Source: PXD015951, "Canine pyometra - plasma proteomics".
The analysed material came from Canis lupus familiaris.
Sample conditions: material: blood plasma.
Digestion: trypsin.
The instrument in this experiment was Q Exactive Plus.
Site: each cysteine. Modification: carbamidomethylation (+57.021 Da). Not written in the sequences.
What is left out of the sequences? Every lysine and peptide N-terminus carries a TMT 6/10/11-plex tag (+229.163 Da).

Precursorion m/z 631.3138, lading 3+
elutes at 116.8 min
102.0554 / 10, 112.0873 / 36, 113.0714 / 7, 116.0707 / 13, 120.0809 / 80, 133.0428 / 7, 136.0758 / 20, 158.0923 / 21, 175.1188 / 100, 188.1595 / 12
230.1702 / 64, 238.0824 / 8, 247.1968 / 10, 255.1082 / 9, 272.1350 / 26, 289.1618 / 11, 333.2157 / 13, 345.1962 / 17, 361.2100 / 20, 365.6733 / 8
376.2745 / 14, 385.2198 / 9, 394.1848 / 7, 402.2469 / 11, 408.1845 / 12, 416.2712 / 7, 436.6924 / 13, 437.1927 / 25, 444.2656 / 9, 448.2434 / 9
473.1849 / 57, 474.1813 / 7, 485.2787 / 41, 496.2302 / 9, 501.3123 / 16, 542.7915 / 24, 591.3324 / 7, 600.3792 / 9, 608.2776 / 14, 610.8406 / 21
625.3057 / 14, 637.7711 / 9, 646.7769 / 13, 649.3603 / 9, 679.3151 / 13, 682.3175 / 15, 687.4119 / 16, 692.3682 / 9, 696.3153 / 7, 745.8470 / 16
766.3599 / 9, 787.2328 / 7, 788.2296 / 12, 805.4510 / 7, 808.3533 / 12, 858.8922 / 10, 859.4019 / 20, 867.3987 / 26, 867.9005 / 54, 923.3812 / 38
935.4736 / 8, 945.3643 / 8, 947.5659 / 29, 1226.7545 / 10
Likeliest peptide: MSCAEDFLSVVLNR with a sodium ion in place of a proton (+21.982 Da); the site is not settled (0.90)
Species: Canis lupus
Measured neutral mass: 1890.920 Da
Fragment assignments: y1+ at 175.1188 | F immonium at 120.0809 | whole tag at 230.1702 | R-NH3 immonium at 112.0873 | y8+ at 947.5659 | y2-NH3+ at 272.1350 | y9++ at 542.7915 | y1-NH3+ at 158.0923 | b1+ at 361.2100 | y6+ at 687.4119 | y4+ at 501.3123 | b3+ at 608.2776 | precursor-H2O+++ at 625.3057 | b4+ at 679.3151 | a1+ at 333.2157 | b5+ at 808.3533 | y3+ at 402.2469 | y2+ at 289.1618 | E immonium at 102.0554 | y3-NH3+ at 385.2198 | b2+ at 448.2434 | y13++ at 766.3599 | y5+ at 600.3792 | b6+ at 945.3643 | C(cam) immonium at 133.0428